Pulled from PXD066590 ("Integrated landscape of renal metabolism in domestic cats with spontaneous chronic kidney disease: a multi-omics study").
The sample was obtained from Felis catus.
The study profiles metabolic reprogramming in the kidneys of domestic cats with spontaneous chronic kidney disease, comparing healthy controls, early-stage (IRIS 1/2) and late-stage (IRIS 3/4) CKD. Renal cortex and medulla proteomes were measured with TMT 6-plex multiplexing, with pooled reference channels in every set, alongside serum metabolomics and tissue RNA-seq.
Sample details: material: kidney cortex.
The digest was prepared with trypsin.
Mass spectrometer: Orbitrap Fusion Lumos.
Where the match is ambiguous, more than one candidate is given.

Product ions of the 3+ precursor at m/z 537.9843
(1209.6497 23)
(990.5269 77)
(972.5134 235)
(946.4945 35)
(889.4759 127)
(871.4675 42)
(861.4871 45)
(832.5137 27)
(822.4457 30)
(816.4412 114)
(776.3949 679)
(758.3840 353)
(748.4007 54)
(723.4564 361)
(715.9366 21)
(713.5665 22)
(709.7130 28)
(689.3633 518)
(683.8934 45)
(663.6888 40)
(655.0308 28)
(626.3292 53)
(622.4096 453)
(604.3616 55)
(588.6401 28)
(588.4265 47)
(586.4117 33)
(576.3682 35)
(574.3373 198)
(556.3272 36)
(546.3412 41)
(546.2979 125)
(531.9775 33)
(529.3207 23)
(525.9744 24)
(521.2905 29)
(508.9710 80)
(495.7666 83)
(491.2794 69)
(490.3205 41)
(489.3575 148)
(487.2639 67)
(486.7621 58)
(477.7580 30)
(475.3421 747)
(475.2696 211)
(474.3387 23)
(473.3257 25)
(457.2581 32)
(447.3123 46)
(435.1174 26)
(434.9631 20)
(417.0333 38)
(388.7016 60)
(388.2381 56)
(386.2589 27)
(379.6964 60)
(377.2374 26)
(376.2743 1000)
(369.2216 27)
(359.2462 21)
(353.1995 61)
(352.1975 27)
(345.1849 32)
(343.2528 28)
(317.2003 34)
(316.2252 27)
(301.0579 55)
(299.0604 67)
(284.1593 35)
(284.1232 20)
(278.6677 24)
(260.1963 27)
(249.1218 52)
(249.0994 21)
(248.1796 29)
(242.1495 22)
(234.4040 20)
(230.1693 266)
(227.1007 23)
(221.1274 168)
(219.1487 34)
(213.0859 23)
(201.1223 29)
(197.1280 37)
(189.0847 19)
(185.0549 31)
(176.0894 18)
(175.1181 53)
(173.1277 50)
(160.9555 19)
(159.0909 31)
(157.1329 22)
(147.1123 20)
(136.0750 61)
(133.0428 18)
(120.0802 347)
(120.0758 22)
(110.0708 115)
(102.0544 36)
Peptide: [TMT6plex]-SASVDSLTFVK[TMT6plex]
Assignment confidence: very high, 99%
Molecular formula: C67[13C]8H124N14[15N]2O22 | Theoretical neutral mass: 1610.9285 Da | Error: +1.6 ppm | Backbone bonds with an ion: 10 of 10 | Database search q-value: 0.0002 | Protein: Choline/carnitine acyltransferase domain-containing protein (CRAT, A0ABI7XV32) | Residues: 470-480 | Order not fixed by the main ion series: none
What each peak is:
y(1) 376.2743
y(2) 475.3421
b(6) 776.3949
b(5) 689.3633
y(3) 622.4096
y(4) 723.4564
b(6)-18 758.3840
imm F 120.0802
intact tag 230.1693
b(8)-18 972.5134
b(3) 475.2696
b(4) 574.3373
internal TF-28 221.1274
b(7) 889.4759
b(8) 990.5269
b(2) 388.2381
a(6) 748.4007
internal TF 249.1218
internal SL-28 173.1277
a(7) 861.4871
b(7)-18 871.4675
a(4) 546.3412
b(4)-18 556.3272
b(1) 317.2003
precursor-18^3 531.9775
b(3)-18 457.2581
internal SL 201.1223
y(1)-17 359.2462